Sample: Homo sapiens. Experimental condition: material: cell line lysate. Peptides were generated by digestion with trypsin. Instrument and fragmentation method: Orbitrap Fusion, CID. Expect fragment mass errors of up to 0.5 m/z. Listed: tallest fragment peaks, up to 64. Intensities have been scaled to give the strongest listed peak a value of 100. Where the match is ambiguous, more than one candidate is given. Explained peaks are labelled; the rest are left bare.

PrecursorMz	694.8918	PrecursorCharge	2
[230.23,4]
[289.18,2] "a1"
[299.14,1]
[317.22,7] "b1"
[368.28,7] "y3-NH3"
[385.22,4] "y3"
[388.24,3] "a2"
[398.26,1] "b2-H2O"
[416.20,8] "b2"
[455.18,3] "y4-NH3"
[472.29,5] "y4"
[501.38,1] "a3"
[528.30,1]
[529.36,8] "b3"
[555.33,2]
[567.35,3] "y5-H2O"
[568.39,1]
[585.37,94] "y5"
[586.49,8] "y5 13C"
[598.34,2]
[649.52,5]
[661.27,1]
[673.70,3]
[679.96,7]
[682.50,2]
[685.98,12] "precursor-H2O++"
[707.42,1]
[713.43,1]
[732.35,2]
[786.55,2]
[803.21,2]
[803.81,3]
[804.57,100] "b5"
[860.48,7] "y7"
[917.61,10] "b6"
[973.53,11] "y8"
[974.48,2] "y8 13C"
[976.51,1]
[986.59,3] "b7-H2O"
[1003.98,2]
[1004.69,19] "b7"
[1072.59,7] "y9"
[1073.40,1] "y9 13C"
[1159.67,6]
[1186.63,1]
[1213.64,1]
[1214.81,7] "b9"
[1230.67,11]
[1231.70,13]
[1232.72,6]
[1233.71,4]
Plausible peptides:
* (+229.16)-SVIC(+57.02)DISPLR (confidence 0.99)
PTMs: a TMT 6/10/11-plex tag on the N-terminus and carbamidomethylation on C4
Elemental formula: C57[13C]4H106N15[15N]O18S
Precursor error: -0.4 ppm
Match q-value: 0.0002
From protein: Transcription factor 20 (TCF20, Q9UGU0)
Protein positions: 865-874
Precursor neutral mass: 1387.769 Da
Stretches of unproven order: C4-D5, P8-L9